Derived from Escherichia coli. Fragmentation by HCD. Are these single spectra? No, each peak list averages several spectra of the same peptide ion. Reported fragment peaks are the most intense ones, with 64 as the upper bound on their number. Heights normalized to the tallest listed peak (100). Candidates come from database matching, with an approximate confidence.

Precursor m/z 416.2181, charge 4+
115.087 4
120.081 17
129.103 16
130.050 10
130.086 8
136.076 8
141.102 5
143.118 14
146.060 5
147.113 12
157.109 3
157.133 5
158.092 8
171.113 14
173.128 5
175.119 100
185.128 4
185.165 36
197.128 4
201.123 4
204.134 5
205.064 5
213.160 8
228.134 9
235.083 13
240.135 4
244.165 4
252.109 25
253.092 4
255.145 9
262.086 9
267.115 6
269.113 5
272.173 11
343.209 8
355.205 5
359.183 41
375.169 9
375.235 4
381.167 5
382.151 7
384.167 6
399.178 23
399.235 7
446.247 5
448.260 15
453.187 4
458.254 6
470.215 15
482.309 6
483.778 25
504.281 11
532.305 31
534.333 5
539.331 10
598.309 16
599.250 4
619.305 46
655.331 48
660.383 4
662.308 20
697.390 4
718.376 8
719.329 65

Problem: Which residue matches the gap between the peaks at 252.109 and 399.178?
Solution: That is a gap of 147.069, so it matches phenylalanine (F) (residue mass 147.068).

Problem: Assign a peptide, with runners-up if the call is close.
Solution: NHFAEPAAREPVAPR
P(correct): 0.99

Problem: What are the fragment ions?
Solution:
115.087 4 ?
120.081 17 imm(F)
129.103 16 ?
130.050 10 ?
130.086 8 ?
136.076 8 ?
141.102 5 ?
143.118 14 VA-CO internal
146.060 5 ?
147.113 12 ?
157.109 3 y1-H2O
157.133 5 ?
158.092 8 y1-NH3
171.113 14 VA internal
173.128 5 ?
175.119 100 y1
185.128 4 ?
185.165 36 ?
197.128 4 PV internal
201.123 4 ?
204.134 5 ?
205.064 5 ?
213.160 8 ?
228.134 9 ?
235.083 13 b2-NH3
240.135 4 PAA internal
244.165 4 ?
252.109 25 b2
253.092 4 ?
255.145 9 y2-NH3
262.086 9 ?
267.115 6 ?
269.113 5 ?
272.173 11 y2
343.209 8 y3
355.205 5 y10^3
359.183 41 ?
375.169 9 ?
375.235 4 ?
381.167 5 b3-H2O
382.151 7 b3-NH3
384.167 6 ?
399.178 23 b3
399.235 7 ?
446.247 5 ?
448.260 15 y8^2
453.187 4 b4-NH3
458.254 6 ?
470.215 15 b4
482.309 6 ?
483.778 25 y9^2
504.281 11 ?
532.305 31 y10^2
534.333 5 ?
539.331 10 y5
598.309 16 ?
599.250 4 ?
619.305 46 ?
655.331 48 ?
660.383 4 ?
662.308 20 ?
697.390 4 ?
718.376 8 ?
719.329 65 ?

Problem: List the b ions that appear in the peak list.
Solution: b2, b3 and b4.